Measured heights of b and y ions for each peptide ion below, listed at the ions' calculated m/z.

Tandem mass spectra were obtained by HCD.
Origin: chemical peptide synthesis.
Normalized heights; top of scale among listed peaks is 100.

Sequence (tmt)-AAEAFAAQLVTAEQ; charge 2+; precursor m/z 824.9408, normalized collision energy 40
147.076 [29%] y1
276.119 [7%] y2
301.207 [10%] b1
347.156 [2%] y3
372.244 [10%] b2
448.204 [2%] y4
501.287 [37%] b3
572.324 [91%] b4
719.393 [100%] b5
790.430 [88%] b6
861.467 [54%] b7
989.525 [46%] b8
1102.609 [6%] b9
1201.678 [1%] b10

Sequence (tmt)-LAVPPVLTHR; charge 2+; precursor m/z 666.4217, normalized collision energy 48
175.119 [49%] y1
312.178 [12%] y2
343.254 [86%] b1
413.226 [6%] y3
414.291 [100%] b2
513.360 [55%] b3
526.310 [6%] y4
610.413 [1%] b4
625.378 [1%] y5
722.431 [5%] y6
806.534 [2%] b6
819.484 [12%] y7
918.552 [2%] y8
989.589 [2%] y9

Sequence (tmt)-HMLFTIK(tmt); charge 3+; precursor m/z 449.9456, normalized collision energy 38
184.118 [5%] b1++
245.184 [1%] y2++
249.638 [13%] b2++
306.180 [10%] b3++
367.229 [100%] b1
376.276 [91%] y1
379.715 [2%] b4++
489.360 [39%] y2
498.270 [72%] b2
590.407 [27%] y3
611.354 [26%] b3
737.476 [9%] y4
758.422 [4%] b4

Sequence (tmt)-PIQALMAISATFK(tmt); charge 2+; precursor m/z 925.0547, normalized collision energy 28
376.276 [100%] y1
440.307 [55%] b2
523.344 [36%] y2
568.366 [54%] b3
624.392 [34%] y3
639.403 [70%] b4
695.429 [25%] y4
752.487 [72%] b5
782.461 [90%] y5
883.527 [67%] b6
895.545 [58%] y6
954.564 [60%] b7
966.582 [43%] y7
1067.648 [46%] b8
1097.623 [54%] y8
1210.707 [31%] y9
1281.744 [22%] y10
1409.802 [22%] y11

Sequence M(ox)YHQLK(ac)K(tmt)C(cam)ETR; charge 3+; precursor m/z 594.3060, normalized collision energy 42
175.119 [56%] y1
276.167 [100%] y2
405.209 [8%] y3
448.165 [13%] b3
461.753 [19%] y5++
546.805 [35%] y6++
565.240 [23%] y4
576.224 [6%] b4
603.347 [76%] y7++
667.377 [96%] y8++
735.906 [40%] y9++
817.438 [6%] y10++
922.498 [6%] y5
1092.603 [4%] y6

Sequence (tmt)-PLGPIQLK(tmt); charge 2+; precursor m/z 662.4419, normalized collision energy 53
327.223 [27%] b1
376.276 [100%] y1
440.307 [86%] b2
489.360 [43%] y2
497.328 [98%] b3
594.381 [9%] b4
617.418 [19%] y3
707.465 [10%] b5
730.502 [3%] y4
827.555 [5%] y5
835.524 [5%] b6
884.577 [5%] y6

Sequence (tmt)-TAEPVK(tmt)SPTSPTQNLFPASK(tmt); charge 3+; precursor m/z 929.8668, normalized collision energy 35
316.202 [3%] y4++
331.218 [11%] b1
376.276 [14%] y1
402.255 [11%] b2
463.308 [17%] y2
503.300 [8%] y7++
531.298 [31%] b3
534.345 [8%] y3
542.842 [11%] b6++
586.358 [12%] b7++
628.350 [4%] b4
631.398 [100%] y4
685.408 [11%] b9++
727.419 [7%] b5
728.924 [16%] b10++
778.466 [31%] y5
827.974 [6%] b12++
891.550 [8%] y6
892.004 [11%] b13++
949.025 [28%] b14++
1005.593 [19%] y7
1031.091 [1%] y15++
1079.101 [5%] b16++
1084.677 [8%] b6
1129.151 [4%] y17++
1133.652 [2%] y8
1171.709 [7%] b7
1229.191 [1%] y19++
1234.699 [2%] y9
1331.752 [7%] y10
1369.809 [3%] b9
1418.784 [2%] y11
1456.841 [4%] b10
1616.885 [3%] y13
1703.917 [2%] y14

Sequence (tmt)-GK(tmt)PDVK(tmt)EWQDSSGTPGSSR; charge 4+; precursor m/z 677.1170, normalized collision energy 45
175.119 [48%] y1
252.132 [13%] y5++
262.151 [9%] y2
287.192 [14%] b1
322.728 [13%] b2++
331.167 [2%] y7++
349.183 [6%] y3
406.204 [22%] y4
428.768 [100%] b4++
438.290 [4%] b6+++
478.302 [7%] b5++
481.304 [24%] b7+++
503.257 [78%] y5
543.331 [6%] b8+++
586.017 [7%] b9+++
604.305 [7%] y6
617.313 [3%] y15+++
624.359 [28%] b10+++
644.450 [13%] b2
653.370 [5%] b11+++
656.931 [5%] b6++
661.326 [22%] y7
682.381 [4%] b12+++
721.453 [12%] b7++
748.358 [22%] y8
814.492 [4%] b8++
835.390 [81%] y9
844.450 [3%] b18+++
856.529 [29%] b4
875.932 [3%] y14++
925.466 [5%] y15++
936.035 [8%] b10++
950.417 [26%] y10
955.598 [6%] b5
979.551 [2%] b11++
1031.506 [4%] y17++
1078.476 [13%] y11
1264.555 [15%] y12
1393.598 [7%] y13

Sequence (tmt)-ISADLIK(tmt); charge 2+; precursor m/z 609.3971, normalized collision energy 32
343.254 [60%] b1
376.276 [67%] y1
430.286 [21%] b2
489.360 [24%] y2
501.323 [14%] b3
602.444 [84%] y3
616.350 [100%] b4
717.471 [20%] y4
729.434 [38%] b5
788.508 [18%] y5
842.518 [34%] b6
875.540 [88%] y6

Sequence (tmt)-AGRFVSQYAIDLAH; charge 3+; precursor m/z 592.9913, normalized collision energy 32
156.077 [67%] y1
227.114 [12%] y2
228.116 [1%] y4++
340.198 [4%] y3
455.225 [1%] y4
488.282 [4%] b7++
569.814 [8%] b8++
605.333 [19%] b9++
661.875 [9%] b10++
719.388 [100%] b11++
775.930 [27%] b12++
802.409 [1%] y7
811.449 [21%] b13++
1209.658 [1%] b9
1437.769 [2%] b11

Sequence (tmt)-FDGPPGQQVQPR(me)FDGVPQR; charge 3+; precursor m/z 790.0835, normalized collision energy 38
175.119 [49%] y1
303.178 [2%] y2
377.239 [20%] b1
400.230 [30%] y3
492.266 [100%] b2
499.299 [2%] y4
543.296 [7%] y9++
549.287 [62%] b3
556.320 [100%] y5
607.325 [9%] y10++
646.340 [25%] b4
656.860 [2%] y11++
671.347 [7%] y6
775.917 [3%] b12++
784.918 [3%] y13++
800.414 [17%] b6
813.429 [3%] y14++
818.416 [11%] y7
861.955 [8%] y15++
906.965 [25%] b14++
910.482 [13%] y16++
928.473 [26%] b7
935.476 [12%] b15++
938.992 [76%] y17++
985.010 [13%] b16++
996.506 [10%] y18++
1056.531 [14%] b8
1097.566 [6%] b18++
1155.600 [7%] b9
1283.658 [7%] b10